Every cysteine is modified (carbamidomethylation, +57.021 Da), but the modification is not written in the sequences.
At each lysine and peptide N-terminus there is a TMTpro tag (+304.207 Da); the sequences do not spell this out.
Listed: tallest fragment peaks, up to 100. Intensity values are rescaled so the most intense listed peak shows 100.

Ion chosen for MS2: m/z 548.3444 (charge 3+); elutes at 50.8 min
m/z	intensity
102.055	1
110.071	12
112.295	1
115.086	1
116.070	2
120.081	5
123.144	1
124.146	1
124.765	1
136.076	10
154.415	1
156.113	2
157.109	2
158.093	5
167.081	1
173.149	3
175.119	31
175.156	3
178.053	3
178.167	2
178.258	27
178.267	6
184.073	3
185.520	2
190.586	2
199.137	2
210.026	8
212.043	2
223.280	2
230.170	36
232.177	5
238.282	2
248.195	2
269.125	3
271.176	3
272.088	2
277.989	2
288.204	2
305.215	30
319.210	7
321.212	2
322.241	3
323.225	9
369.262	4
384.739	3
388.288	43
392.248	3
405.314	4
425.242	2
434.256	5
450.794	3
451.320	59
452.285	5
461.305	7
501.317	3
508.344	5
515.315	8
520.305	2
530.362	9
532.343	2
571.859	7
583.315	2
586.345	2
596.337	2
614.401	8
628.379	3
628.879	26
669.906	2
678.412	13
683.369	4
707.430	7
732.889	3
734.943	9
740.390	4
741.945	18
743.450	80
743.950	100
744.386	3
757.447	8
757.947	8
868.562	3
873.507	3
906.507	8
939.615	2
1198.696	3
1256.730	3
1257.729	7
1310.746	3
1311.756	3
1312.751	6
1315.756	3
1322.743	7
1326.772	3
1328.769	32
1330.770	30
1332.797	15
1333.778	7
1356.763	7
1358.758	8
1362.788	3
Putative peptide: KYEINVLR
Reliability: 99%
PTMs: only the fixed ones
Monoisotopic mass: 1642.0063 Da
Matched intensity: 28%
Bond coverage: 7 of 7
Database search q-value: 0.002
Order taken from the database: none
Assigned peaks: 102.06 immonium E, 136.08 immonium Y, 157.11 y_1-H2O, 158.09 y_1-NH3, 175.12 y_1, 271.18 y_2-NH3, 288.20 y_2, 305.22 tag ion, 369.26 b_1++, 450.79 b_2++, 501.32 y_4, 515.32 b_3++, 571.86 b_4++, 614.40 y_5, 628.88 b_5++, 669.91 b_6-NH3++, 678.41 b_6++, 743.45 y_6, 906.51 y_7

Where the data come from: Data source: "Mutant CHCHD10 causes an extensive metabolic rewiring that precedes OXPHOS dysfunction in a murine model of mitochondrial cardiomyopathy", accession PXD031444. The biological source of the sample is Mus musculus. Sample details: material: heart. Protein digestion was performed with trypsin. Fragmentation: HCD; instrument: Orbitrap Fusion Lumos.